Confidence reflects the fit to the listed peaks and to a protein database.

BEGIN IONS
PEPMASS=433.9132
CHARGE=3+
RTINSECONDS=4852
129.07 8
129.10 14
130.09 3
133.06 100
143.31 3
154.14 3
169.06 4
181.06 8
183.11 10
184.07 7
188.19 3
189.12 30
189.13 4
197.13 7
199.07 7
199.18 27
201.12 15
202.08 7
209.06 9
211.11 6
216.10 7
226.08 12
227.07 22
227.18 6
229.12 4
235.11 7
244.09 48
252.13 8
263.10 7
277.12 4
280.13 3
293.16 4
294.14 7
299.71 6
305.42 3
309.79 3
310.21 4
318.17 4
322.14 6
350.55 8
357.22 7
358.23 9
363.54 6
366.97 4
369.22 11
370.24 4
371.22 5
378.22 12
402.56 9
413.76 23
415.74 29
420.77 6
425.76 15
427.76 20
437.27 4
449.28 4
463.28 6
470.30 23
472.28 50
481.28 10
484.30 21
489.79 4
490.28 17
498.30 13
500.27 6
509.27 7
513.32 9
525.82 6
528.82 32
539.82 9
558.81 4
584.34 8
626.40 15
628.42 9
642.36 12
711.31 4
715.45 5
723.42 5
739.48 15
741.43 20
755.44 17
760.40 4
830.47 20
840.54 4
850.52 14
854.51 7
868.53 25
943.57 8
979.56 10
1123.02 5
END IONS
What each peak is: {"y2 +VA": 189.12, "y3 +E": 318.17, "y6 +RLK": 715.45, "y6(2+)": 358.23, "y7 +D": 830.47, "y7(2+)": 415.74, "y8 +I": 943.57, "y8(2+)": 472.28, "y9(2+) +L": 528.82, "b2 +DQ": 244.09, "y8-H2O(2+)": 463.28, "y10-NH3(2+)": 584.34, "b2-H2O": 226.08, "b2-NH3": 227.07, "a2": 216.10, "LIDR internal": 498.30, "DRLK internal": 513.32}
Candidates:
#1 DQLIDRLKEVA (confident)
Formula: C56H98N16O19 | Monoisotopic mass: 1298.7194 Da | Error: -1.3 ppm | Source protein: HECT-type E3 ubiquitin transferase (LOC113492745, A0A7E5VD20) | Position in protein: 16-26 | Order not shown by the fragments: D1-Q2, R6-K8, V10-A11

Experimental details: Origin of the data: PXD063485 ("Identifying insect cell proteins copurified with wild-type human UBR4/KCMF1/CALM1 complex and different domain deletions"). Derived from Trichoplusia ni. Sample details: strain: High Five cells; material: purified recombinant human UBR4/KCMF1/CALM1 complex with copurified insect proteins; extract: HisTrap affinity and size-exclusion purification. Digest: Asp-N. MS2 spectra: HCD, acquired on Orbitrap Exploris 480.